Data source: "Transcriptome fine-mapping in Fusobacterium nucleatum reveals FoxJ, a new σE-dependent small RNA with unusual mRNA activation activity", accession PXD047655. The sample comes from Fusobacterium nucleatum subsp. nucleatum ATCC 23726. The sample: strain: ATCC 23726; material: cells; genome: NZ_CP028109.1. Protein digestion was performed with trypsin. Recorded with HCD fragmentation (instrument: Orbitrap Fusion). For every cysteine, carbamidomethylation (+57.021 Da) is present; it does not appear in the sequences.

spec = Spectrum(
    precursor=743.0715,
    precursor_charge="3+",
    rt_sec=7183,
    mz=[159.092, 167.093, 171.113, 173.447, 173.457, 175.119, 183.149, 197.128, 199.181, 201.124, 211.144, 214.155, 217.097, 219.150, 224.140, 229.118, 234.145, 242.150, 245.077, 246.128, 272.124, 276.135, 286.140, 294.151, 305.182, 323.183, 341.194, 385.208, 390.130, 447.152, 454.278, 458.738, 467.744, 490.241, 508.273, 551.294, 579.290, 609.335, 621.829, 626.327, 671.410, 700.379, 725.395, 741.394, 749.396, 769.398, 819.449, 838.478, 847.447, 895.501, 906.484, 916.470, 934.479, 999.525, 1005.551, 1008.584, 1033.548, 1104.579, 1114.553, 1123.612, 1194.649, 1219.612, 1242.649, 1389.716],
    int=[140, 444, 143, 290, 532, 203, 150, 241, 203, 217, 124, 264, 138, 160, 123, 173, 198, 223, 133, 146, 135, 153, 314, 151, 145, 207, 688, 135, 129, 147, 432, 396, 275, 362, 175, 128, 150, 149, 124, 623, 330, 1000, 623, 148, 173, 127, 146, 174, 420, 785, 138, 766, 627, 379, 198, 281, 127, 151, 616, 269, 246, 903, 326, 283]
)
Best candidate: QLFVVGDLIKDYNLYLSAR
Match probability: 0.90
Mods: none; Theoretical neutral mass: 2226.2049 Da; Error: -5.5 ppm; Matched intensity: 14%; Cleavages seen: 6 of 18; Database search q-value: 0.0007; Protein: Large ribosomal subunit protein uL4 (rplD, Q8RIF6); Position in protein: 152-170; Order taken from the database: Q1-L2, F3-I9, Y12-L14, Y15-A18
Annotated peaks:
y1: 175.119
y5: 609.335
y8: 999.525
y9: 1114.553
y10: 1242.649
y10++: 621.829
b2: 242.150
b2-H2O: 224.140
b7-H2O: 741.394
a2: 214.155